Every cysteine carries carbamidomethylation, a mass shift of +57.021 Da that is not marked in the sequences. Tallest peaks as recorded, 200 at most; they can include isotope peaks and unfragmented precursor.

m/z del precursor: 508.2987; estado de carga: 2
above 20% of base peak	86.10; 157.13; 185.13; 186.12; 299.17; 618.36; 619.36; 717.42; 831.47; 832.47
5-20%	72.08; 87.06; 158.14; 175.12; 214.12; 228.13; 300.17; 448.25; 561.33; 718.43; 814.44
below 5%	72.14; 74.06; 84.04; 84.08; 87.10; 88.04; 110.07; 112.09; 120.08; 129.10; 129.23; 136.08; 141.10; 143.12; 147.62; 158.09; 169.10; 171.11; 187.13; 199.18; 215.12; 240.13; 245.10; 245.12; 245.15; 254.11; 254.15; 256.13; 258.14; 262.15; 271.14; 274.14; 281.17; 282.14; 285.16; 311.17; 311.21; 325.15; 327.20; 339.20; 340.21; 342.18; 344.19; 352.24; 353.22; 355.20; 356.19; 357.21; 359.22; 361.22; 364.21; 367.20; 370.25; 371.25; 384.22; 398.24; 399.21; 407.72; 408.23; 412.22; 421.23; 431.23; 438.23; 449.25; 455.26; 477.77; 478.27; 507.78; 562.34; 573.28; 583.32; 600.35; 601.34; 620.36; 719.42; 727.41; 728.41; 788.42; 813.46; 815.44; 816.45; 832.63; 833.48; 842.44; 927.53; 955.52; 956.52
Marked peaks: y1 (175.12) | y2 (262.15) | y3 (361.22) | y4 (448.25) | y5 (561.33) | y6 (618.36) | y7 (717.42) | y7²⁺ (359.22) | y8 (831.47) | b2 (185.13) | b3 (299.17) | b4 (398.24) | b5 (455.26) | y1-NH3 (158.09) | y2-NH3 (245.12) | y3-NH3 (344.19) | y4-NH3 (431.23) | y6-H2O (600.35) | y8-H2O (813.46) | y8-NH3 (814.44) | y8-NH3²⁺ (407.72) | y9-NH3 (927.53) | b3-NH3 (282.14) | b5-NH3 (438.23) | a2 (157.13) | a4 (370.25) | int. GL-CO (143.12) | int. GL (171.11) | int. NV-CO (186.12) | int. NV (214.12) | int. IN (228.13) | int. GLS-H2O (240.13) | int. GLS (258.14) | int. NVG (271.14) | int. INV (327.20) | int. VGLS (357.21) | int. INVG (384.22) | Imm-V (72.08) | Imm-L/I (86.10) | Imm-N (87.06) | Imm-R-NH3 (112.09) | Imm-L/I+i (87.10) | a2+i (158.14) | int. NV-CO+i (187.13) | int. NV+i (215.12) | b3+i (300.17) | a4+i (371.25) | y4+i (449.25) | y5+i (562.34) | y6+i (619.36) | y6+2i (620.36) | y7+i (718.43) | y8-NH3+i (815.44) | y8-NH3+2i (816.45) | y8+i (832.47) | y8+2i (833.48)
Peptide: AINVGLSVSR
ID confidence: almost certain, 99%
PTMs: none
Monoisotopic mass: 1014.5822 Da
Precursor mass error: +0.6 ppm
Matched intensity: 91%
Bonds covered: 8 of 9
Taxon: Homo sapiens
Stretches of unproven order: A1-I2

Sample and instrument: The sample was prepared from Homo sapiens. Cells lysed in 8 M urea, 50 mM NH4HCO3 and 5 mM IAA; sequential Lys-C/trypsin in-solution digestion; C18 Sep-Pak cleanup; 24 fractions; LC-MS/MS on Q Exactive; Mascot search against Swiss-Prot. Conditions of this sample: run type: fraction series; strain: Hep3B; material: cells; health: hepatocellular carcinoma; method: Q Exactive, data-dependent LC-MS/MS; fraction: fraction 10. The data were collected using HCD fragmentation.